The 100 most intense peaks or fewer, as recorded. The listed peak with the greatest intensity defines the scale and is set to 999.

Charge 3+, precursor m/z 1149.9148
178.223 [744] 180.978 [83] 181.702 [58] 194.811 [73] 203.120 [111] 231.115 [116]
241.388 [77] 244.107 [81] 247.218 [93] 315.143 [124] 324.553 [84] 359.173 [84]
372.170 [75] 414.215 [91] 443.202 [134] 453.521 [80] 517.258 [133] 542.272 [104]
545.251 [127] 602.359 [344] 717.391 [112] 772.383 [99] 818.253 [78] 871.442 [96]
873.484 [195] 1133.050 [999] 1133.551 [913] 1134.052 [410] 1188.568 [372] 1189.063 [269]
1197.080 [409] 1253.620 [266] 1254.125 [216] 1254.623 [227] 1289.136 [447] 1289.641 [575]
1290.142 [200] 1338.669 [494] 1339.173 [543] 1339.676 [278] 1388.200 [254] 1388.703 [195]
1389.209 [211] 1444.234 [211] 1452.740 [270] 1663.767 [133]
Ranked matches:
  MVAGWQVVALQPYGGAWLNSW[Dioxidation]LDRDLGISGR, probability 0.20
  MVAGWQVVALQPYGGAW[Dioxidation]LNSWLDRDLGISGR, probability 0.20
These differ only in where the modification sits.
Interpreted peaks for the leading candidate: 602.359 y6, 717.391 y7, 873.484 y8, 1133.050 y20 2+, 1197.080 y21 2+, 1253.620 y22 2+, 1289.136 y23 2+, 1338.669 y24 2+, 1388.200 y25 2+, 231.115 b2, 359.173 b4, 545.251 b5, 772.383 b7, 871.442 b8, 1188.568 y21-NH3 2+, 203.120 a2, 517.258 a5, 244.107 internal GW, 315.143 internal WQ, 414.215 internal WQV, 443.202 internal AGWQ, 1133.551 y20 2+ 13C, 1134.052 y20 2+ 13C2, 1189.063 y21-NH3 2+ 13C, 1254.125 y22 2+ 13C, 1254.623 y22 2+ 13C2, 1289.641 y23 2+ 13C, 1290.142 y23 2+ 13C2, 1339.173 y24 2+ 13C, 1339.676 y24 2+ 13C2, 1388.703 y25 2+ 13C, 1389.209 y25 2+ 13C2

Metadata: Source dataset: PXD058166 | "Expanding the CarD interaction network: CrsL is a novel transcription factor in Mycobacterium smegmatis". This one is from Mycolicibacterium smegmatis. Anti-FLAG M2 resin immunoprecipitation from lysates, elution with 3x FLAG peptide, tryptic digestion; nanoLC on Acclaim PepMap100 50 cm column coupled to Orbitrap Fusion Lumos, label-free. Experimental condition: material: cells; genotype: ApeB-FLAG; treatment: anhydrotetracycline induction; dose: 10 ng/mL anhydrotetracycline; time: stationary phase (24 h); medium: Middlebrook 7H9 with 0.2% glycerol and 0.05% Tween 80; extract: anti-FLAG immunoprecipitation eluate. Peptides were generated by digestion with trypsin. These are HCD spectra acquired on Orbitrap Fusion Lumos.